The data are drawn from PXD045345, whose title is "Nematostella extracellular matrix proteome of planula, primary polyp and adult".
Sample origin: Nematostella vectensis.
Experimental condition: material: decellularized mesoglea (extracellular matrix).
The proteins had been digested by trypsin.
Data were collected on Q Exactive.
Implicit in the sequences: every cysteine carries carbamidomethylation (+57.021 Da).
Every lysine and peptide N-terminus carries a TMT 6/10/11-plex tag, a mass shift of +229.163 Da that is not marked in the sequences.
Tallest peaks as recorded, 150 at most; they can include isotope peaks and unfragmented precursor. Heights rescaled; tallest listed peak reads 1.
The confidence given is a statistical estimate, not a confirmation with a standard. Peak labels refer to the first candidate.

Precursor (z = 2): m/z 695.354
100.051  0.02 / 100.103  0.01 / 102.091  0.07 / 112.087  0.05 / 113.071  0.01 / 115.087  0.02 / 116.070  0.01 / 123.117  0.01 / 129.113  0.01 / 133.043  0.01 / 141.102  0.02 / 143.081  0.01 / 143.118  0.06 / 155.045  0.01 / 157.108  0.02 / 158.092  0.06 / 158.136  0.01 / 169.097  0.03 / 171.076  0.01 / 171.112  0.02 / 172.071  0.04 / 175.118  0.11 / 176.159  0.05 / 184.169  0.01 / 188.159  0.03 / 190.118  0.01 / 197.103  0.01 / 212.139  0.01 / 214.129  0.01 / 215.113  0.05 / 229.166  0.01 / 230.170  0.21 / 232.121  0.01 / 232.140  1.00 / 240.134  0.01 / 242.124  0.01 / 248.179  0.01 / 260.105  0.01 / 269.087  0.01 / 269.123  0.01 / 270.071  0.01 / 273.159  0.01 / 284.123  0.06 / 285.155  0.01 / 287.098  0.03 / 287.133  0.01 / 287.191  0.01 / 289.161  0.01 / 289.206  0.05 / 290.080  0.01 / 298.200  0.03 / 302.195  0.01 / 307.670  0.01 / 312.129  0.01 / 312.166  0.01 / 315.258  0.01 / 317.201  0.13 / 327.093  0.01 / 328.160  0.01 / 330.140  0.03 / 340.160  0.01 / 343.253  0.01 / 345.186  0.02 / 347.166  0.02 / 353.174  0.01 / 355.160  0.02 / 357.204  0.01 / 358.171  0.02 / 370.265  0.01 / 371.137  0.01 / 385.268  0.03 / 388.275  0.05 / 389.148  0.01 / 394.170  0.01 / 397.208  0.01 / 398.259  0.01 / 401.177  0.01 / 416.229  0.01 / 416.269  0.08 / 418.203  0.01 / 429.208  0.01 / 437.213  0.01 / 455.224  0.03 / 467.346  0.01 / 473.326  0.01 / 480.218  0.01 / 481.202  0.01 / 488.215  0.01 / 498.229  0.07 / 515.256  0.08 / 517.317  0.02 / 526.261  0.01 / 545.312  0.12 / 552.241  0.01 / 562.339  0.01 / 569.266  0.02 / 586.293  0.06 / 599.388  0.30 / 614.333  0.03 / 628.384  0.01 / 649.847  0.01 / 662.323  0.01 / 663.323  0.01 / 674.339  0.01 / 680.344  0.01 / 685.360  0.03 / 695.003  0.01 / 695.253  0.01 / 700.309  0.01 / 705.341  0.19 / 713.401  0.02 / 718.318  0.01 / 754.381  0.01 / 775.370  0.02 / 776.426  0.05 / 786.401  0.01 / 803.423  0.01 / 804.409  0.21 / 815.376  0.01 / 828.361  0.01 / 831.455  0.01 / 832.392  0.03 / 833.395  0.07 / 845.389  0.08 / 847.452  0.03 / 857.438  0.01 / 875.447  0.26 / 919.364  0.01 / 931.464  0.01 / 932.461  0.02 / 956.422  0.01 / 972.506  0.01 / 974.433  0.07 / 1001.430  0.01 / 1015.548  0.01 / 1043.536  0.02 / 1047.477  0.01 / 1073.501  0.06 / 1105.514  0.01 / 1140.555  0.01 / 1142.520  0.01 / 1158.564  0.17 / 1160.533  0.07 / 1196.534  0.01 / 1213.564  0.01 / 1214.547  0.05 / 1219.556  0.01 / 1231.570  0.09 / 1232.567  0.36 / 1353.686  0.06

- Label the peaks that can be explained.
  y1 (175.118), y2 (232.140), y3 (347.166), y4 (418.203), y5 (515.256), y6 (586.293), y7 (685.360), y8 (845.389), y9 (974.433), y10 (1073.501), b1 (317.201), b2 (416.269), b3 (545.312), b4 (705.341), b5 (804.409), b6 (875.447), b7 (972.506), b8 (1043.536), b9 (1158.564), y1-H2O (157.108), y1-NH3 (158.092), y2-H2O (214.129), y2-NH3 (215.113), y3-NH3 (330.140), y4-NH3 (401.177), y5-NH3 (498.229), y6-NH3 (569.266), y8-NH3 (828.361), y9-H2O (956.422), b2-H2O (398.259), b5-H2O (786.401), b6-H2O (857.438), b9-H2O (1140.555), a1 (289.206), a2 (388.275), a3 (517.317), a6 (847.452), a8 (1015.548), internal AP-CO (141.102), internal VA-CO (143.118), internal AP (169.097), internal VA (171.112), internal APA (240.134), internal CV (260.105), internal PAD (284.123), internal EC (290.080), internal APAD (355.160), internal VEC-H2O (371.137), internal VEC (389.148), internal VECV (488.215), Imm-R-NH3 (112.087), Imm-R (129.113), Imm-C(cam) (133.043), tag ion (230.170)

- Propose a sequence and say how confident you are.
  SVECVAPADGR - 0.99

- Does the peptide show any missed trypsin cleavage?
  Count: 0.

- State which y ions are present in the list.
  y1, y2, y3, y4, y5, y6, y7, y8, y9 and y10.

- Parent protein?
  DUF985 domain-containing protein (NEMVEDRAFT_v1g192342, A7SQ90), residues 30 to 40.